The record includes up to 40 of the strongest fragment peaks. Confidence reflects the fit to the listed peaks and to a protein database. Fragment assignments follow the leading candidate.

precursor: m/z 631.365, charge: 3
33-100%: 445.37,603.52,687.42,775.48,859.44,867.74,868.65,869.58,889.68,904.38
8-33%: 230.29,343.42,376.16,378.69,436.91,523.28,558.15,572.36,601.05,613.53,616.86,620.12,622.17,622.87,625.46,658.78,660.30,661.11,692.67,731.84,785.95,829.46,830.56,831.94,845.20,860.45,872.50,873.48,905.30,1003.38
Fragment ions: 889.68 is y(5), 445.37 is y(5)^2, 523.28 is y(7)^2 +GV, 603.52 is y(8)^2 +C(cam), 731.84 is y(10)^2 +QE, 775.48 is y(11)^2 +S, 343.42 is b(1) +(tmt)-L, 558.15 is b(3) +SQ, 687.42 is b(4) +E, 904.38 is b(6) +C(cam)G, 1003.38 is b(7) +V, 785.95 is b(10)^2 +PIK(tmt), 859.44 is b(11)^2 +F, 872.50 is y(5)-NH3, 829.46 is b(5)-H2O, 625.46 is p-H2O^3, 873.48 is y(5)-NH3 isotope, 905.30 is b(6) isotope
Proposed peptide: (tmt)-LSQEC(cam)GVPIK(tmt)FR
Confidence in the match: secure, 99%
Modifications: a TMT 6/10/11-plex tag on the N-terminus, carbamidomethylation on C5 and a TMT 6/10/11-plex tag on K10; Molecular formula: C79[13C]8H144N20[15N]2O22S; Theoretical neutral mass: 1891.0755 Da; Backbone bonds with an ion: 9 of 11; Protein match: D-serine dehydratase (DSD1, P53095); Protein positions: 42-53; Protein's organism: Saccharomyces cerevisiae; Residues the ladder does not order: P8-K10

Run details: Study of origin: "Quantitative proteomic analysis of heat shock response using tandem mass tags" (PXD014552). The sample is from Saccharomyces cerevisiae. Conditions of this sample: run type: fraction series; method: TMT 2-plex, multinotch SPS-MS3, Orbitrap Fusion; fraction: super-fraction 12. Low-resolution MS/MS; allow 0.5 m/z on fragment masses.